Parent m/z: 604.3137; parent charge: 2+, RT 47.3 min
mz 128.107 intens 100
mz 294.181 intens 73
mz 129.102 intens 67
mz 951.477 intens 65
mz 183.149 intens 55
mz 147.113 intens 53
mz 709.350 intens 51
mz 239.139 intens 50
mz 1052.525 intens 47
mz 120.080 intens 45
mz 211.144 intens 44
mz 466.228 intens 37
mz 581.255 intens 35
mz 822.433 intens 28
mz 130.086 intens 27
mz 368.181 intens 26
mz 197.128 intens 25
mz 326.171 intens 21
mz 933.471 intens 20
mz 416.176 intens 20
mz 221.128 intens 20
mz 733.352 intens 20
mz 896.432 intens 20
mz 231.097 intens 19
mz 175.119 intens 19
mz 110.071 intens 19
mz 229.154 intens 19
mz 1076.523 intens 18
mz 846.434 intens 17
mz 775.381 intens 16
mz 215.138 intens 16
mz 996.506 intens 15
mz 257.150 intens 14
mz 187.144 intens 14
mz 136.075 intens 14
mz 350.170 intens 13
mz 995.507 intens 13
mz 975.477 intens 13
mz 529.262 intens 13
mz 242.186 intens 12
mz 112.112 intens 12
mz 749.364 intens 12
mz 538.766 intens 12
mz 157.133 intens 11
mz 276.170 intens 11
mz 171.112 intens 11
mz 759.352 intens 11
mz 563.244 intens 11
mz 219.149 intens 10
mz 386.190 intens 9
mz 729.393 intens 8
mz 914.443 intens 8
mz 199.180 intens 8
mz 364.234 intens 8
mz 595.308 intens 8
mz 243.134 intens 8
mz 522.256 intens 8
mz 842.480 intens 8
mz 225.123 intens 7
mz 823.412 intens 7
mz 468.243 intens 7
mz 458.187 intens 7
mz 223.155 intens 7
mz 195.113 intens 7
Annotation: 147.113 -> y1 +K; 294.181 -> y2 +F; 466.228 -> y4 +GD; 581.255 -> y5 +D; 709.350 -> y6 +K; 822.433 -> y7 +I; 951.477 -> y8 +E; 1052.525 -> y9 +T; 257.150 -> b2 +[+42.0106]-IT; 386.190 -> b3 +E; 914.443 -> b8; 129.102 -> y1-H2O; 130.086 -> y1-NH3; 276.170 -> y2-H2O; 563.244 -> y5-H2O; 933.471 -> y8-H2O; 239.139 -> b2-H2O; 368.181 -> b3-H2O; 896.432 -> b8-H2O; 522.256 -> b9-H2O^2; 128.107 -> a1; 229.154 -> a2; 595.308 -> parent-H2O^2; 215.138 -> int. EI-CO; 225.123 -> int. EI-H2O; 231.097 -> int. TE; 242.186 -> int. IK; 243.134 -> int. EI; 416.176 -> int. KDGD; 120.080 -> imm F
Match: [+42.0106]-ITEIKDGDFK (0.99)
Modifications: acetylation on the N-terminus
Precursor mass error: -0.3 ppm
Matched intensity: 64%
Protein match: Decorin (DCN, P07585)
Position in protein: 93-102
Species: Homo sapiens
Measured neutral mass: 1206.613 Da
Residues whose order the peaks leave open: G7-D8

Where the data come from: The sample derives from Homo sapiens. Conditions of this sample: clinical group: histologically normal; time: adult; material: testis; extract: SDS-PAGE gel protein fractionation; method: gel fractionation, LTQ Orbitrap Elite; fraction: 09. The digest was prepared with trypsin. The fragments were produced by HCD.